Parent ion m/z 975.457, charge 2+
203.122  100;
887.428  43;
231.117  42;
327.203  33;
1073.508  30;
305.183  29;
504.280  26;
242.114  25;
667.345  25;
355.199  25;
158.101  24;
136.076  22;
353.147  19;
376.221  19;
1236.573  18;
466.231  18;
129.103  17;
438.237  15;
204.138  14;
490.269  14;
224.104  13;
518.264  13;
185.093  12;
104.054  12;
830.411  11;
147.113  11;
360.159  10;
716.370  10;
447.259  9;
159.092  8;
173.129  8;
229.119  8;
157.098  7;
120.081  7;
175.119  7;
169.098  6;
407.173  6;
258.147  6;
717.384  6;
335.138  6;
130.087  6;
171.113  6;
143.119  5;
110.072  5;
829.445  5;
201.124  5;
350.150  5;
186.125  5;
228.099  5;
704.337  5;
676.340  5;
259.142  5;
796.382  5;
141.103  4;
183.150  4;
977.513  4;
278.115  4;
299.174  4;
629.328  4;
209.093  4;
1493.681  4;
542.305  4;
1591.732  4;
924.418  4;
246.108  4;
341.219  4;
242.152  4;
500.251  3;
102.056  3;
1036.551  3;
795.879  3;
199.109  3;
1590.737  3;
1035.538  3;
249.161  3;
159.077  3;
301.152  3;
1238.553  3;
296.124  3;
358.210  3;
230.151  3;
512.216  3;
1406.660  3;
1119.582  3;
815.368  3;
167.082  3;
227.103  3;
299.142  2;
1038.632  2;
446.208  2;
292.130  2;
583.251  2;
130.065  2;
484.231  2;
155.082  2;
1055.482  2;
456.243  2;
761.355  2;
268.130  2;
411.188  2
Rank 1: MVEPSGLYWGYYGAATGK (prob. 0.99)
Formula: C91H128N20O26S
Calculated mass: 1948.9029 Da
Backbone bonds with an ion: 14 of 17
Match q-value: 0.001
Taxon: Neurospora crassa
Precursor neutral mass: 1948.899 Da
Ion assignments: 102.056 immonium E, 104.054 immonium M, 129.103 y1-H2O, 130.087 y1-NH3, 136.076 immonium Y, 143.119 int. GL-CO, 147.113 y1, 157.098 int. PS-CO, 159.077 int. TG, 159.092 immonium W, 167.082 int. PS-H2O, 171.113 int. GL, 185.093 int. PS, 186.125 y2-H2O, 199.109 int. EP-CO, 201.124 int. VE-CO, 203.122 a2, 204.138 y2, 209.093 int. EP-H2O, 224.104 int. PSG-H2O, 227.103 int. EP, 229.119 int. VE, 231.117 b2, 242.114 int. PSG, 258.147 int. SGL, 292.130 int. YGA, 301.152 int. GAAT, 305.183 y3, 350.150 int. YW, 355.199 int. PSGL, 358.210 y4-H2O, 360.159 b3, 376.221 y4, 407.173 int. YWG, 447.259 y5, 504.280 y6, 518.264 int. PSGLY, 583.251 b6-H2O, 667.345 y7, 795.879 y15++, 796.382 y15++ isotope, 830.411 y8, 887.428 y9, 1055.482 y10-H2O, 1073.508 y10, 1236.573 y11, 1406.660 y13

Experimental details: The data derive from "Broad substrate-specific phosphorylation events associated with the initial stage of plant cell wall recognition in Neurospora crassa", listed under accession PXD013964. The specimen is from Neurospora crassa. Conditions of this sample: strain: FGSC 2489; genotype: wild type; medium: Vogel's salts, pre-grown on 2% sucrose; treatment: cellobiose; dose: 0.5%; time: 2 minute. Proteolysis was carried out with trypsin. The experiment used Q Exactive as its mass spectrometer.